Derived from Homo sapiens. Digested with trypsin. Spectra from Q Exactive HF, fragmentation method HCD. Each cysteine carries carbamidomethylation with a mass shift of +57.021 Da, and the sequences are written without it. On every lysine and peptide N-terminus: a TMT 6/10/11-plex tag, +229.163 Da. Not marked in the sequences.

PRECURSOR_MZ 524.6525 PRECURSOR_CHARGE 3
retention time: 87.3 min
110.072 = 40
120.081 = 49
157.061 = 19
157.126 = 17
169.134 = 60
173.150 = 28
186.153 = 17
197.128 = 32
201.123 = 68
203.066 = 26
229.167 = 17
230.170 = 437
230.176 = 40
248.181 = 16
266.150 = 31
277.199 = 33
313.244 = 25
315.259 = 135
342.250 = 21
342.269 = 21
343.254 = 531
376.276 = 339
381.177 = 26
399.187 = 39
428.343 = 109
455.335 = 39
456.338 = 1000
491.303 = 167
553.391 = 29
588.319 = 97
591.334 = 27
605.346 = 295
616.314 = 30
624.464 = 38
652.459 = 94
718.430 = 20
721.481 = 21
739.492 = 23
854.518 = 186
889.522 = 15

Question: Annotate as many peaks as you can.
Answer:
376.276  y1
491.303  y2
605.346  y3
718.430  y4
343.254  b1
456.338  b2
553.391  b3
652.459  b4
739.492  b5
854.518  b6
588.319  y3-NH3
721.481  b5-H2O
315.259  a1
428.343  a2
624.464  a4
169.134  internal PV-CO
197.128  internal PV
203.066  internal SD
399.187  internal PVSD
230.170  tag ion

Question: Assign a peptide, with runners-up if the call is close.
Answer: {"LIPVSDINDK": "confident"}